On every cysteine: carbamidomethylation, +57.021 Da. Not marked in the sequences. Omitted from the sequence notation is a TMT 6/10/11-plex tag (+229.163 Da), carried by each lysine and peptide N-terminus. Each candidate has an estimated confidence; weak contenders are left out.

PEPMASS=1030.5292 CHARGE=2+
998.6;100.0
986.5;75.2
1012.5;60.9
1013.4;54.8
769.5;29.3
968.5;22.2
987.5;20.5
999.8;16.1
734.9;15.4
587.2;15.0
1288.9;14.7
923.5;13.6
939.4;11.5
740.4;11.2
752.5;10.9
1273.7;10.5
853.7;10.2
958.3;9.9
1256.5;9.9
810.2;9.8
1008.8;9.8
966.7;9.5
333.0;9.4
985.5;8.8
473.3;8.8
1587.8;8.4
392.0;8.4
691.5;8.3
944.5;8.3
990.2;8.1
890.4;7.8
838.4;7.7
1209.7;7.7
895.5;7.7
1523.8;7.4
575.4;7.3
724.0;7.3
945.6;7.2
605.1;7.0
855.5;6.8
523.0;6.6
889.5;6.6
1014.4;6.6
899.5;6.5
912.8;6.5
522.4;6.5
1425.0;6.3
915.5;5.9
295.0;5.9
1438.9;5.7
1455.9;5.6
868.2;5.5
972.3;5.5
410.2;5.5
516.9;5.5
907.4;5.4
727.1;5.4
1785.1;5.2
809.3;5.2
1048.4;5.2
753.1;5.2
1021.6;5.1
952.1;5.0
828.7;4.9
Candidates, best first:
1) NQDEAPQSGM(+15.99)NGLPK, probability 0.90
Modifications: oxidation on M10
Elemental formula: C80[13C]8H144N22[15N]2O30S
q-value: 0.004
Protein: Sarcoplasmic/endoplasmic reticulum calcium ATPase regulator ARLN (Arln, Q99M08)
Location: 26-40
Taxon: Mus musculus
Precursor neutral mass: 2059.044 Da
Annotation: 473.3 y2; 587.2 b3; 740.4 y5-NH3; 769.5 b5-H2O; 944.5 y7-NH3; 1012.5 b7; 1021.6 precursor-H2O²⁺; 1048.4 y8; 1273.7 y10; 1455.9 y12-H2O; 1587.8 b13

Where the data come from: Material from Mus musculus was analysed. Sample conditions: strain: NIH3T3; material: cell lysate; extract: biotinylated 20(S)-hydroxycholesterol probe pulldown; method: TMT10plex labelling, real-time search. The digest was prepared with trypsin. These are CID spectra. MS2 resolution: low (0.5 m/z tolerance).